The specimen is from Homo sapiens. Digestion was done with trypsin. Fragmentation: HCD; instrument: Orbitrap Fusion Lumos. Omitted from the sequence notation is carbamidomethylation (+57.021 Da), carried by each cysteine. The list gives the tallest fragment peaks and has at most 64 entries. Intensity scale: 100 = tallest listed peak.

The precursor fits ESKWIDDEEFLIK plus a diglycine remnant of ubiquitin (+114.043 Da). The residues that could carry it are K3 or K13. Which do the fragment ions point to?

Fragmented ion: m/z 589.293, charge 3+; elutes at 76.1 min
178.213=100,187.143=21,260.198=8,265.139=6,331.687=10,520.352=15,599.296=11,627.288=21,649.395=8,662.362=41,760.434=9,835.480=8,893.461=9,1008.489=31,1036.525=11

The modification is placed on K3, which gives ESK[GG]WIDDEEFLIK. y3++ at 187.143, y4 at 520.352 and y8 at 1008.489 can be explained by K3 but not by K13.

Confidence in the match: 0.99
What each peak is:
* 187.143 = y3++
* 260.198 = y2
* 520.352 = y4
* 627.288 = b4-H2O
* 649.395 = y5
* 760.434 = y6-H2O
* 893.461 = y7
* 1008.489 = y8